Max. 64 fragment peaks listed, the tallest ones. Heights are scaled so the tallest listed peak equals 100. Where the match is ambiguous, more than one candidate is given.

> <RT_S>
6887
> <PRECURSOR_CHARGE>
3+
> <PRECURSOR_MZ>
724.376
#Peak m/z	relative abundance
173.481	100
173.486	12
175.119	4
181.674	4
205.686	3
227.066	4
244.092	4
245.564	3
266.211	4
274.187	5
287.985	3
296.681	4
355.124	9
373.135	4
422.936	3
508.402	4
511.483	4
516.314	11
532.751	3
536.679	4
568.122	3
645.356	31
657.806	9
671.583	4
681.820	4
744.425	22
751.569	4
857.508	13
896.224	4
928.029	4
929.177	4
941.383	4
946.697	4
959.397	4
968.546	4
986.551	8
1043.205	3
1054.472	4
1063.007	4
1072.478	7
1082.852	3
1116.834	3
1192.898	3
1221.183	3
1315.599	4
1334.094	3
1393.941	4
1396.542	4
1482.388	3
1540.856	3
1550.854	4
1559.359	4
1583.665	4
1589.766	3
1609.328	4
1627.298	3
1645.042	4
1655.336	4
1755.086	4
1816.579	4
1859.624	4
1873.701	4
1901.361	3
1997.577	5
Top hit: EDQVDDKELLELVELEVR
Posterior probability: 99%
Mods: none; Elemental formula: C93H155N23O36; Calculated monoisotopic mass: 2170.1005 Da; Bond coverage: 10 of 17; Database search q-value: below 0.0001; From protein: Elongation factor Tu, chloroplastic (tufA, P17746); Residues: 138-155; Species: Chlamydomonas reinhardtii
Fragment annotation: y1 at 175.119; y2 at 274.187; y4 at 516.314; y5 at 645.356; y6 at 744.425; y7 at 857.508; y8 at 986.551; b3 at 373.135; b8 at 959.397; b9 at 1072.478; b11 2+ at 657.806; y8-H2O at 968.546; b2-H2O at 227.066; b3-H2O at 355.124; b8-H2O at 941.383; b9-H2O at 1054.472

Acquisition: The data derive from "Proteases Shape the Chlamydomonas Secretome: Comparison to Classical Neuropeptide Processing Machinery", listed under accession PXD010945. Sample from Chlamydomonas reinhardtii. The sample: material: soluble secretome of mating gametes; extract: SDS-PAGE gel slice, tryptic digest. Digested with trypsin. The mass spectrometer used was Orbitrap Fusion, with HCD as the fragmentation method.